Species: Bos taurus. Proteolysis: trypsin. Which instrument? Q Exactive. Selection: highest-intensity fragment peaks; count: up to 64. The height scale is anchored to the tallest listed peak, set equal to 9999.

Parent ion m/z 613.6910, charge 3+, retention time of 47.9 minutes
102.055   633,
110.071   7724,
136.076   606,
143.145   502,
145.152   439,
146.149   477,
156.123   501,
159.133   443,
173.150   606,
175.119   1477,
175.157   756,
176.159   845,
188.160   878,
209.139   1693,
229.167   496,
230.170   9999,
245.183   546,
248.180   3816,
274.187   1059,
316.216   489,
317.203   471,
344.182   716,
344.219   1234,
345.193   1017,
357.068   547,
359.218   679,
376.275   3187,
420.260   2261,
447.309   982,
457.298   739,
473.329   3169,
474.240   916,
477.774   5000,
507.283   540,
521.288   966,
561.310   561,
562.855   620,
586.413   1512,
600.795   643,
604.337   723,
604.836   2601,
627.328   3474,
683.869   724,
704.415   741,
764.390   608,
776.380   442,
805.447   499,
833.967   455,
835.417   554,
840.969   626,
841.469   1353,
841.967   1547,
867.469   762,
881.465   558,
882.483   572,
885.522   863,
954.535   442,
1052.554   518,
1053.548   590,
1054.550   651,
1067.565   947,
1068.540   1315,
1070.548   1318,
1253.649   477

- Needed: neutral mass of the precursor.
  The expression (m/z − 1.00728) × 3 evaluates to 1838.051 Da.

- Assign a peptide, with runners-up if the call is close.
  [TMT6plex]-HK[TMT6plex]DDSPDLPK[TMT6plex]
ID confidence: 99%

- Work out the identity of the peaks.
  110.071 (Imm-H), 230.170 (intact tag), 376.275 (y1), 420.260 (b3(2+)), 473.329 (y2), 477.774 (b4(2+)), 521.288 (b5(2+)), 586.413 (y3), 627.328 (b7(2+)), 683.869 (b8(2+)), 885.522 (y6), 954.535 (b4), 1253.649 (b7)

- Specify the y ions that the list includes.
  y1, y2, y3 and y6.